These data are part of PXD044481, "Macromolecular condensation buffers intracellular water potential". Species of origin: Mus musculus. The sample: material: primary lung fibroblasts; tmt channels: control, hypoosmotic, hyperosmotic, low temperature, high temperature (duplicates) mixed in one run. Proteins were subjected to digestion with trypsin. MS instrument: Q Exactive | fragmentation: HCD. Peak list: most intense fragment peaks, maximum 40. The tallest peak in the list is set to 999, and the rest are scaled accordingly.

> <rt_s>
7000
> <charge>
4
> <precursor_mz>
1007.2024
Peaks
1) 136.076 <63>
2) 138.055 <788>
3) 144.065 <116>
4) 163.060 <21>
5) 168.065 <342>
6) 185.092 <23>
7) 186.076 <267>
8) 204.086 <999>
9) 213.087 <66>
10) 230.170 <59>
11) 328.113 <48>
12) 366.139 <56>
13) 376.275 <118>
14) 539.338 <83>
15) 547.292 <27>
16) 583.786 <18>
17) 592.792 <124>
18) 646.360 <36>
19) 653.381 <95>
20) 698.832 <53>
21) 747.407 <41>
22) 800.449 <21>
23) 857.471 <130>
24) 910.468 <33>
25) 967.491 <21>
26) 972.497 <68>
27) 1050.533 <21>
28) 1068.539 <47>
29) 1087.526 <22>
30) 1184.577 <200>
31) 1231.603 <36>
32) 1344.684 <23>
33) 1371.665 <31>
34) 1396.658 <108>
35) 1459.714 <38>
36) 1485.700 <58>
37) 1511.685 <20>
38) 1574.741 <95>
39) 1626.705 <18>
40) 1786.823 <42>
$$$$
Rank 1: no peptide assigned
Measured neutral mass: 4024.780 Da